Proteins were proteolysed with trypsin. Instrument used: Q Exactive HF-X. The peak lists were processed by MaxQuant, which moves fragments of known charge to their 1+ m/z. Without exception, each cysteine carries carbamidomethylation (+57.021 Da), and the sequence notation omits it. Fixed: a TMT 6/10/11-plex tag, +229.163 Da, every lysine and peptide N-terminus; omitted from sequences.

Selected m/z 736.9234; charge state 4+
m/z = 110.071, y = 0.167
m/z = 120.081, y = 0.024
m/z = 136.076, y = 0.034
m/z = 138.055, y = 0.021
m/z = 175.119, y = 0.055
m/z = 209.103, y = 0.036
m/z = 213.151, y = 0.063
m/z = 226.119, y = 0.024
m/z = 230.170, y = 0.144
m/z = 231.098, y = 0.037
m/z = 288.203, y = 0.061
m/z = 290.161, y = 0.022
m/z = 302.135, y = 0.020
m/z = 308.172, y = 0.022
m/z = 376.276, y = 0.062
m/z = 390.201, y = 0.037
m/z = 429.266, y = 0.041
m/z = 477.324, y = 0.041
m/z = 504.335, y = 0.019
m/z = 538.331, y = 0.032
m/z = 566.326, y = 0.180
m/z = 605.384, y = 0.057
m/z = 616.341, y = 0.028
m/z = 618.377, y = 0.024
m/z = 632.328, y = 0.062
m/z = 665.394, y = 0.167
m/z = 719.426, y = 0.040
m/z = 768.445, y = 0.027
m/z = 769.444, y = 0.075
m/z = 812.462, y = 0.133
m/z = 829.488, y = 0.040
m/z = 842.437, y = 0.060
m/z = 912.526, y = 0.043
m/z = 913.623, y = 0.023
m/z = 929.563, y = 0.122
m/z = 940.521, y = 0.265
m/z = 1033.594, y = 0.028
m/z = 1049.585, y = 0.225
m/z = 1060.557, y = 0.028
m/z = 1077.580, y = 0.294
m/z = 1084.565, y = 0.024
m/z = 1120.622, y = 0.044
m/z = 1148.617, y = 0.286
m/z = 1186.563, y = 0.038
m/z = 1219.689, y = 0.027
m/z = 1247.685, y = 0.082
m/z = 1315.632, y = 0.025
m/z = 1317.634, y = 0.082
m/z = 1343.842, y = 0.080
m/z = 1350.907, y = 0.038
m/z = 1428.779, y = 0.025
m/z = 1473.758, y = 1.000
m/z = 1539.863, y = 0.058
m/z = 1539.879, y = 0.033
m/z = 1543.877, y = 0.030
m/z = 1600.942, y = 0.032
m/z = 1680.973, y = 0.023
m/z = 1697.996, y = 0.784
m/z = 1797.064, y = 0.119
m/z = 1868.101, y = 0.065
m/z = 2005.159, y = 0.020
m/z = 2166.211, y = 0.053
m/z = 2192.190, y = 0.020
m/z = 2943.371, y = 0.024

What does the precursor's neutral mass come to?
Neutral mass: 2943.664 Da; formula: (m/z − 1.00728) × 4.

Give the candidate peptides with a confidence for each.
AQHVFQHAVPQEGKPITNQK (confidence 0.99)

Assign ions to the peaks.
1697.996: y11
1077.580: b7
1148.617: b8
940.521: b6
1049.585: a7
566.326: b3
110.071: imm. H
665.394: b4
230.170: whole tag
812.462: b5
929.563: y6
1797.064: y12
1247.685: b9
1343.842: y8
769.444: internal-PQEGK
1868.101: y13
376.276: y1
1120.622: a8
912.526: a6
429.266: b2
719.426: y4
209.103: internal-HA
1600.942: y10
538.331: a3
1060.557: b7-NH3
1219.689: a9
226.119: internal-PQ
120.081: imm. F
618.377: y3
1680.973: y11-NH3
308.172: internal-HAV
2005.159: y14
504.335: y2